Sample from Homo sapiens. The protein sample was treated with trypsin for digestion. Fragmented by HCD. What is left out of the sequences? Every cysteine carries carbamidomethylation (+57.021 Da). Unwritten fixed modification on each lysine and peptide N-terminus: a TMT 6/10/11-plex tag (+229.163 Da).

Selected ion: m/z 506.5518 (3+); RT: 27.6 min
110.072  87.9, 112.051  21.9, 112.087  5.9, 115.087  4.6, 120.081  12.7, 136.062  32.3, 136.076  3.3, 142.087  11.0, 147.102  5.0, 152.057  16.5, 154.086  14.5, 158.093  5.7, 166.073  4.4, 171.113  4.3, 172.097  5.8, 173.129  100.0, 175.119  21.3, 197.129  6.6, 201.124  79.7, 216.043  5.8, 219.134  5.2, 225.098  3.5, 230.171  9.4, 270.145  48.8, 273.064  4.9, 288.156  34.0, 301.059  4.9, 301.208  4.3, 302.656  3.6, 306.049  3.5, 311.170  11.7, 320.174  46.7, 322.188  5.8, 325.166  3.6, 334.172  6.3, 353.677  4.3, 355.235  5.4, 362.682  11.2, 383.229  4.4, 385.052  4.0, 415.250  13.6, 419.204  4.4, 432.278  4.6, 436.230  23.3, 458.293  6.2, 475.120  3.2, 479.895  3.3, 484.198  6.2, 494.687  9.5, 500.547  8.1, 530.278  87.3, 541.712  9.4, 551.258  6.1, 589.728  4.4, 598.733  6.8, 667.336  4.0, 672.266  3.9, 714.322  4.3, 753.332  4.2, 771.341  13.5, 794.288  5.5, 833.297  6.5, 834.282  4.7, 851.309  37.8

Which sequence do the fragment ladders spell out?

The precursor has m/z 506.5518 and charge 3+, which gives a neutral mass of 1516.634 Da.

Take water plus a proton (19.018) as the start and read the y series from the C-terminus:
y1 175.119: +156.101 = R
y2 322.188: +147.069 = F
y3 436.230: +114.042 = N
y4 551.258: +115.028 = D
y5 794.288: +243.030 = Y(+79.97)
y6 851.309: +57.021 = G
What is left from the last y ion to MH+: 666.33 = an unresolved gap

b ladder, starting at 1.007 for a proton, read from the N-terminus:
b1 301.208: +300.201 = A with the terminal +229.16
b2 415.250: +114.042 = N
b3 530.278: +115.028 = D
b4 667.336: +137.058 = H

This spectrum was matched to ANDHGY[Phospho]DNFR, which has a computed mass of 1516.630 Da.

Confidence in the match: high
Peak assignments: 110.072 immonium H; 112.087 immonium R-NH3; 120.081 immonium F; 136.076 immonium Y; 158.093 y1-NH3; 175.119 y1; 216.043 immonium Y(ph); 230.171 whole tag; 273.064 int(GY[Phospho]-CO); 301.059 int(GY[Phospho]); 301.208 b1; 322.188 y2; 325.166 b4-H2O^2+; 334.172 b4^2+; 353.677 b5-H2O^2+; 362.682 b5^2+; 415.250 b2; 419.204 y3-NH3; 436.230 y3; 484.198 b6^2+; 494.687 y7^2+; 500.547 prec-H2O^3+; 530.278 b3; 541.712 b7^2+; 551.258 y4; 589.728 b8-H2O^2+; 598.733 b8^2+; 667.336 b4; 672.266 b9^2+; 794.288 y5; 833.297 y6-H2O; 834.282 y6-NH3; 851.309 y6